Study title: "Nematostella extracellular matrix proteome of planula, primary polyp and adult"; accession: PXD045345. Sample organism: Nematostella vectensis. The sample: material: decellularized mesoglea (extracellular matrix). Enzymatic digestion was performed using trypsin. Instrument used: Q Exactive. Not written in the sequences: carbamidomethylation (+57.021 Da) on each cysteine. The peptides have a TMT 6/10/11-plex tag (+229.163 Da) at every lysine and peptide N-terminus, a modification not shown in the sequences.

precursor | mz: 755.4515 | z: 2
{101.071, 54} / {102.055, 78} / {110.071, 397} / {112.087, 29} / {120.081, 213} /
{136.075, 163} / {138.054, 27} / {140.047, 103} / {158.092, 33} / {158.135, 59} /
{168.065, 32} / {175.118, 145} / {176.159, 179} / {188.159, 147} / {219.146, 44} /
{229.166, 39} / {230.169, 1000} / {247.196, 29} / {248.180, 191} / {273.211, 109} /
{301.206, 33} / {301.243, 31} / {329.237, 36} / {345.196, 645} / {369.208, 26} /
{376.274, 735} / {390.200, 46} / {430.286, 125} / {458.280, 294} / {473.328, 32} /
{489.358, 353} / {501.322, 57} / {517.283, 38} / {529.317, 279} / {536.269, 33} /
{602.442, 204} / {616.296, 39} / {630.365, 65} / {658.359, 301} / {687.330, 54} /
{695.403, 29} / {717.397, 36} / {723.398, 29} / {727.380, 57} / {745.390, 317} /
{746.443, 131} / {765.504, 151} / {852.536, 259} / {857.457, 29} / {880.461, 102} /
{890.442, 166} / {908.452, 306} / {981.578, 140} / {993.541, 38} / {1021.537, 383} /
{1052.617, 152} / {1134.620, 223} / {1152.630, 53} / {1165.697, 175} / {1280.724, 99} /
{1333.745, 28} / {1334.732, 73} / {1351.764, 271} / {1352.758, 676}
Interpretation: DLAESYLLK (99%)
Calculated monoisotopic mass: 1508.8856 Da; Precursor error: +1.9 ppm; Cleavages seen: 8 of 8; Observed mass: 1508.888 Da; Order taken from the database: none
Peaks accounted for:
{101.071, 54} unknown / {102.055, 78} Imm-E / {110.071, 397} unknown / {112.087, 29} unknown / {120.081, 213} unknown /
{136.075, 163} Imm-Y / {138.054, 27} unknown / {140.047, 103} unknown / {158.092, 33} unknown / {158.135, 59} unknown /
{168.065, 32} unknown / {175.118, 145} unknown / {176.159, 179} unknown / {188.159, 147} unknown / {219.146, 44} unknown /
{229.166, 39} unknown / {230.169, 1000} tag ion / {247.196, 29} unknown / {248.180, 191} unknown / {273.211, 109} unknown /
{301.206, 33} unknown / {301.243, 31} unknown / {329.237, 36} unknown / {345.196, 645} b1 / {369.208, 26} unknown /
{376.274, 735} y1 / {390.200, 46} unknown / {430.286, 125} a2 / {458.280, 294} b2 / {473.328, 32} unknown /
{489.358, 353} y2 / {501.322, 57} a3 / {517.283, 38} unknown / {529.317, 279} b3 / {536.269, 33} unknown /
{602.442, 204} y3 / {616.296, 39} unknown / {630.365, 65} a4 / {658.359, 301} b4 / {687.330, 54} unknown /
{695.403, 29} unknown / {717.397, 36} a5 / {723.398, 29} unknown / {727.380, 57} b5-18 / {745.390, 317} b5 /
{746.443, 131} p-18^2 / {765.504, 151} y4 / {852.536, 259} y5 / {857.457, 29} unknown / {880.461, 102} a6 /
{890.442, 166} b6-18 / {908.452, 306} b6 / {981.578, 140} y6 / {993.541, 38} a7 / {1021.537, 383} b7 /
{1052.617, 152} y7 / {1134.620, 223} b8 / {1152.630, 53} unknown / {1165.697, 175} y8 / {1280.724, 99} unknown /
{1333.745, 28} unknown / {1334.732, 73} unknown / {1351.764, 271} unknown / {1352.758, 676} unknown